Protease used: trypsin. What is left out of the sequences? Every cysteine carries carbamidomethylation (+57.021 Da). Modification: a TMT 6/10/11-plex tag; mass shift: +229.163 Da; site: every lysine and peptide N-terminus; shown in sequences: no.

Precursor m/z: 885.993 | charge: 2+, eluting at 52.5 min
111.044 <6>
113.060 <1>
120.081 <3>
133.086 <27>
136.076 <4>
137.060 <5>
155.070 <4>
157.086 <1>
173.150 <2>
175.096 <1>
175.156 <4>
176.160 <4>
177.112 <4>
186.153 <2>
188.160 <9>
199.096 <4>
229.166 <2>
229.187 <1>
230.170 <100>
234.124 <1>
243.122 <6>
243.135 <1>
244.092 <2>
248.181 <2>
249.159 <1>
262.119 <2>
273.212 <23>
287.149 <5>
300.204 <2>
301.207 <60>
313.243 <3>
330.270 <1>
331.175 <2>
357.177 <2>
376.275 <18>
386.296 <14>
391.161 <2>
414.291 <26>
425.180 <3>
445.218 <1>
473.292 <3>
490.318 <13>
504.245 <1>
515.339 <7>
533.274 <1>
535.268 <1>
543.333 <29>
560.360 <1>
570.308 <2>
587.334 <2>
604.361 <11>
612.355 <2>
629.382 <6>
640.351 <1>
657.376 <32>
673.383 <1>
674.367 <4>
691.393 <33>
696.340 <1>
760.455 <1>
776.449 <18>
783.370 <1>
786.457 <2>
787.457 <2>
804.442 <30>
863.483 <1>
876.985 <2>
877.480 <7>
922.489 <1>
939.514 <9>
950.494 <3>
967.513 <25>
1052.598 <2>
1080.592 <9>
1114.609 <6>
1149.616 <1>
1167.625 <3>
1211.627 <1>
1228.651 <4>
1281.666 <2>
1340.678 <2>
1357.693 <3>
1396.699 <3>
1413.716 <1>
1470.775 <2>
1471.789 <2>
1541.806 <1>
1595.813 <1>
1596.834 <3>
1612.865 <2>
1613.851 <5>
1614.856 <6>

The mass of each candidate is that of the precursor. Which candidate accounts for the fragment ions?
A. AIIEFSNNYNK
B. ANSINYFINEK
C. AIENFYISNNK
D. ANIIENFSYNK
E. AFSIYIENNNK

(C)
How many b and y ions does each candidate match? 7 for A, 3 for B, 17 for C, 5 for D and 7 for E.

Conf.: 99%
Peak labels:
m/z 376.28: y1
m/z 490.32: y2
m/z 604.36: y3
m/z 691.39: y4
m/z 1114.61: y7
m/z 1228.65: y8
m/z 1357.69: y9
m/z 1470.78: y10
m/z 301.21: b1
m/z 414.29: b2
m/z 543.33: b3
m/z 657.38: b4
m/z 804.44: b5
m/z 967.51: b6
m/z 1080.59: b7
m/z 1167.63: b8
m/z 1281.67: b9
m/z 473.29: y2-NH3
m/z 587.33: y3-NH3
m/z 673.38: y4-H2O
m/z 674.37: y4-NH3
m/z 787.46: y5-NH3
m/z 1211.63: y8-NH3
m/z 1340.68: y9-NH3
m/z 640.35: b4-NH3
m/z 1149.62: b8-H2O
m/z 273.21: a1
m/z 386.30: a2
m/z 515.34: a3
m/z 629.38: a4
m/z 776.45: a5
m/z 939.51: a6
m/z 1052.60: a7
m/z 876.99: prec-H2O 2+
m/z 877.48: prec-NH3 2+
m/z 234.12: int(NF-CO)
m/z 243.14: int(IE)
m/z 244.09: int(EN)
m/z 262.12: int(NF)
m/z 357.18: int(IEN)
m/z 391.16: int(ENF)
m/z 425.18: int(NFY)
m/z 504.25: int(IENF)
m/z 120.08: immonium F
m/z 136.08: immonium Y
m/z 230.17: whole tag
m/z 1471.79: y10 isotope